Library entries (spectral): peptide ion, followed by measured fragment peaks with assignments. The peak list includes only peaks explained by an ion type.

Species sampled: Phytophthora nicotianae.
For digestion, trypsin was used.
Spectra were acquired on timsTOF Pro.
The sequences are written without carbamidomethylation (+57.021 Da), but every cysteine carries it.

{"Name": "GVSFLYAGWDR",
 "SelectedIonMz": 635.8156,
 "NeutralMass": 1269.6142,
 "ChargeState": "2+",
 "ions": [[486.276, 8, "b5-H2O"], [504.282, 5, "b5"], [533.248, 10, "y4"], [604.286, 40, "y5"], [649.334, 2, "b6-H2O"], [767.349, 100, "y6"], [880.435, 47, "y7"], [1027.509, 20, "y8"], [1114.541, 18, "y9"]]}
Match confidence: 99%

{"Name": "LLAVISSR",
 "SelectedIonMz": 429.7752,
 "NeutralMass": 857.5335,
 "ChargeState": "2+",
 "ions": [[349.182, 10, "y3"], [397.281, 2, "b4"], [444.263, 3, "y4-H2O"], [462.265, 20, "y4"], [561.337, 25, "y5"], [614.371, 2, "y6-H2O"], [632.377, 100, "y6"], [745.465, 21, "y7"]]}
Match confidence: 99%

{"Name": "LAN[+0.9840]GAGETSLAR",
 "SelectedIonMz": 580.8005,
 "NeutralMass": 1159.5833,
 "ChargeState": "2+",
 "ions": [[357.183, 2, "b4"], [428.218, 7, "b5"], [446.273, 5, "y4"], [479.733, 2, "y10-H2O++"], [547.324, 16, "y5"], [571.788, 7, "precursor-H2O++"], [614.271, 3, "b7"], [676.358, 8, "y6"], [715.331, 2, "b8"], [733.381, 47, "y7"], [804.417, 22, "y8"], [861.443, 14, "y9"], [958.452, 2, "y10-H2O"], [969.453, 2, "b11-NH3"], [976.468, 100, "y10"], [1047.506, 70, "y11"], [1160.587, 69, "precursor"]]}
Match confidence: 99%